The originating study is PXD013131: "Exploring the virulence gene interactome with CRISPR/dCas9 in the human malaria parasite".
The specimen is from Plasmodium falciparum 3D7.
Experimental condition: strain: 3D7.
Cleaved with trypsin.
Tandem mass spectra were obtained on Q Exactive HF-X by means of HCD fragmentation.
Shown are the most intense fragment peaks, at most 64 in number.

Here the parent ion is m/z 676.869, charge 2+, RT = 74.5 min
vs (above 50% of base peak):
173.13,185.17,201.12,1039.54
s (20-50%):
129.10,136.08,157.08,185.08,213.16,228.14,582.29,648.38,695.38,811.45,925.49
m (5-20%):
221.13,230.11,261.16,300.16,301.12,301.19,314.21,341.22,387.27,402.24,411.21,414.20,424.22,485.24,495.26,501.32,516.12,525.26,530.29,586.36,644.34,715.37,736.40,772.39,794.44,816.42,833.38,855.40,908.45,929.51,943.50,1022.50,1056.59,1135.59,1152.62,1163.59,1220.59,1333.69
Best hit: SLINNYFNIVR
Confidence in the match: 99%
Modifications: none
Explained intensity: 58%
Bond coverage: 7 of 10
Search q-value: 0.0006
Protein's organism: Plasmodium falciparum
Observed mass: 1351.723 Da
Peak identities: [(136.08, "imm. Y"), (173.13, "a2"), (185.17, "internal IV-28"), (201.12, "b2"), (213.16, "internal IV"), (228.14, "internal IN"), (314.21, "b3"), (341.22, "internal LIN"), (387.27, "y3"), (501.32, "y4"), (525.26, "b5-17"), (648.38, "y5"), (811.45, "y6"), (925.49, "y7"), (1022.50, "y8-17"), (1039.54, "y8"), (1135.59, "y9-17"), (1152.62, "y9")]